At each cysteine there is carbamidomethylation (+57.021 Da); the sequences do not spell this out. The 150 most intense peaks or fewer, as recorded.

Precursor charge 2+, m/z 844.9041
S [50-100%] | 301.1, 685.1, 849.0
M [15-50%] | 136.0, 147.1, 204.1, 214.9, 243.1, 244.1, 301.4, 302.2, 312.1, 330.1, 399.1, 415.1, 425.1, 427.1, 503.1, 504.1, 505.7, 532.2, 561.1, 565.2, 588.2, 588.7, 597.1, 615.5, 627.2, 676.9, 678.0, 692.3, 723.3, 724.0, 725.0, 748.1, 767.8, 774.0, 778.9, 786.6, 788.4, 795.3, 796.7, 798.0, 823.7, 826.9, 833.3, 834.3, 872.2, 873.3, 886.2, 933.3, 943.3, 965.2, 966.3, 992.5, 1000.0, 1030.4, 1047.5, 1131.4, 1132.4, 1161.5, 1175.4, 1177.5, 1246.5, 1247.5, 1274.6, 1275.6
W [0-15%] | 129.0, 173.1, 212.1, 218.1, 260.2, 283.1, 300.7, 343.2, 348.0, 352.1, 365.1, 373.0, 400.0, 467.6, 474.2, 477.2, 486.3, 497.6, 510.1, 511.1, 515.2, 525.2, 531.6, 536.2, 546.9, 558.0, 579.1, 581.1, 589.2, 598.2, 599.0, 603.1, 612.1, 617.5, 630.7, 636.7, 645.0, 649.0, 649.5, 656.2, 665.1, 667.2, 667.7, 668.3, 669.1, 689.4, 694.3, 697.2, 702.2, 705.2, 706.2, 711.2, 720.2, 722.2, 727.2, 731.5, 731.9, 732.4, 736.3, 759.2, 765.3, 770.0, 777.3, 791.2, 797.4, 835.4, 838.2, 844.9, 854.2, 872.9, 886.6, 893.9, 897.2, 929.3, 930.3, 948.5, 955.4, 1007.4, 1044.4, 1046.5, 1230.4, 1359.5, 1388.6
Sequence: LESLDTSGYGYNELK, probability 99%
Modified residues: none; Calculated mass: 1687.7941 Da; Error: -0.3 ppm; Share of listed intensity explained: 20%; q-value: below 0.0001; Order not fixed by the main ion series: G8-Y9, G10-Y11, N12-E13
Fragment annotation: 129.0: y1-H2O+, 136.0: immonium Y, 147.1: y1+, 214.9: a2+, 243.1: b2+, 260.2: y2+, 312.1: b3-H2O+, 330.1: b3+, 425.1: b4-H2O+, 503.1: y4+, 706.2: y6-NH3+, 723.3: y6+, 788.4: y14++, 943.3: y8+, 966.3: b9+, 1030.4: y9+, 1131.4: y10+, 1132.4: y10+ isotope, 1246.5: y11+, 1247.5: y11+ isotope, 1359.5: y12+

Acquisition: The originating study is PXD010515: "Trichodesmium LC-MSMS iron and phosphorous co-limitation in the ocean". Source species: Trichodesmium erythraeum IMS101. Recorded for this sample: strain: IMS101. The sample was digested using trypsin. Run on Orbitrap Fusion. The fragment scans are low resolution (about ±0.5 m/z).